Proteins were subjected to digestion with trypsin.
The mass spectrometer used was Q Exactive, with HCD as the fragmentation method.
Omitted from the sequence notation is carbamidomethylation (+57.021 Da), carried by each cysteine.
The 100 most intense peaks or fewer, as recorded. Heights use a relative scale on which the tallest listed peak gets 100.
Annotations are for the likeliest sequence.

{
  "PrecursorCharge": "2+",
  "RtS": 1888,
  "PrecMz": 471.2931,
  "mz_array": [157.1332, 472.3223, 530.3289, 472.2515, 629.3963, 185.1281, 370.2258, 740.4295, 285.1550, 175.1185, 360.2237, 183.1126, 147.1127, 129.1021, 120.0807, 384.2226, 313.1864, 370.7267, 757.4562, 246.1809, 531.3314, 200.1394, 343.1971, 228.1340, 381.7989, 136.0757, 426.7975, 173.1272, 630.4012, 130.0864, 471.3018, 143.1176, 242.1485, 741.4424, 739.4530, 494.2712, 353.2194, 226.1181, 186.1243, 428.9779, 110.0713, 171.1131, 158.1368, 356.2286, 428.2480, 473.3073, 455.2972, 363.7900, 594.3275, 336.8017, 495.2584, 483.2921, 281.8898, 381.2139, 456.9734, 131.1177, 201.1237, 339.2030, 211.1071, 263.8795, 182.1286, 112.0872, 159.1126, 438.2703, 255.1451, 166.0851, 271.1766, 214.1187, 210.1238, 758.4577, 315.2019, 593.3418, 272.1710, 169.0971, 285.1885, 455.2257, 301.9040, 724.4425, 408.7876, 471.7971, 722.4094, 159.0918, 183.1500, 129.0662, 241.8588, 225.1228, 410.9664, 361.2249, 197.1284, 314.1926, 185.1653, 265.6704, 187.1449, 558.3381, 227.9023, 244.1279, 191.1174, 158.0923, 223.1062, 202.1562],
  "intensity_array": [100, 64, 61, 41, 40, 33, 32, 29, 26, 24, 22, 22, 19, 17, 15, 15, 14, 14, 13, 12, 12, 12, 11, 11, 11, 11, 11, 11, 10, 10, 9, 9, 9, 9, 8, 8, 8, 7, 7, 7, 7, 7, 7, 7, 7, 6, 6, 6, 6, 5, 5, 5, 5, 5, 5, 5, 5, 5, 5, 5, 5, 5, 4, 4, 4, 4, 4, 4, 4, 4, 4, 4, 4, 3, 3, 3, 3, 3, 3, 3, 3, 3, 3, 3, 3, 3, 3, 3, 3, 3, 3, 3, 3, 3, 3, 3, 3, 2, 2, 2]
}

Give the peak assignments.
y1 +K = 147.11, y2 +V = 246.18, y3 +N = 360.22, y4 +L = 473.31, y5 +G = 530.33, y5^2+ = 265.67, y6 +V = 629.40, y6^2+ = 315.20, y7 +Q = 757.46, b2 +AL = 185.13, b3 +Q = 313.19, y1-18 = 129.10, y1-17 = 130.09, y3-17 = 343.20, y4-18 = 455.30, y7-17 = 740.43, a2 = 157.13, a3 = 285.19, int GL-28 = 143.12, int GL = 171.11, int NV-28 = 186.12, int QV-28 = 200.14, int NV = 214.12, int QV = 228.13, int LQ = 242.15, int QVG = 285.16, int VGLN = 384.22, a2 isotope = 158.14, b3 isotope = 314.19, y3 isotope = 361.22, y5 isotope = 531.33, y6 isotope = 630.40, y7 isotope = 758.46

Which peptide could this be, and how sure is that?
* ALQVGLNVK (99%)

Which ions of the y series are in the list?
y1, y2, y3, y4, y5, y6 and y7.

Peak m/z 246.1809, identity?
The ion at m/z 246.1809 is y2, corresponding to the last 2 residues (VK), charge 1+.

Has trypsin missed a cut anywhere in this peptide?
No, none.